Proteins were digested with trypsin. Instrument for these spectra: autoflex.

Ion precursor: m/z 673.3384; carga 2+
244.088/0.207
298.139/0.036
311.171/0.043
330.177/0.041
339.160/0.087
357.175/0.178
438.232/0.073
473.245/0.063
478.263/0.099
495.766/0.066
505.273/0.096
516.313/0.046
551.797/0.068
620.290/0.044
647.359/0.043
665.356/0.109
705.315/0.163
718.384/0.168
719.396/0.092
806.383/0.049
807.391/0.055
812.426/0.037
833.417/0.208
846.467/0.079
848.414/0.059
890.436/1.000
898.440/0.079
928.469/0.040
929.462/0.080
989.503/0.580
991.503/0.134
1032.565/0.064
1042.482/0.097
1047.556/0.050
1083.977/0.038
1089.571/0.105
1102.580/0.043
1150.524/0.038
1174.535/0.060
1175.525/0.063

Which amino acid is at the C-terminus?
Arginine, R.

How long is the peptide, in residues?
It contains 12 residues.

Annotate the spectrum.
516.313 [y4] | 647.359 [y5] | 718.384 [y6] | 833.417 [y7] | 890.436 [y8] | 989.503 [y9] | 1102.580 [y10] | 551.797 [y10^2] | 244.088 [b2] | 357.175 [b3] | 339.160 [b3-H2O] | 438.232 [b4-H2O]

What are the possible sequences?
ENIVGDAMEVLR
Posterior probability: 0.99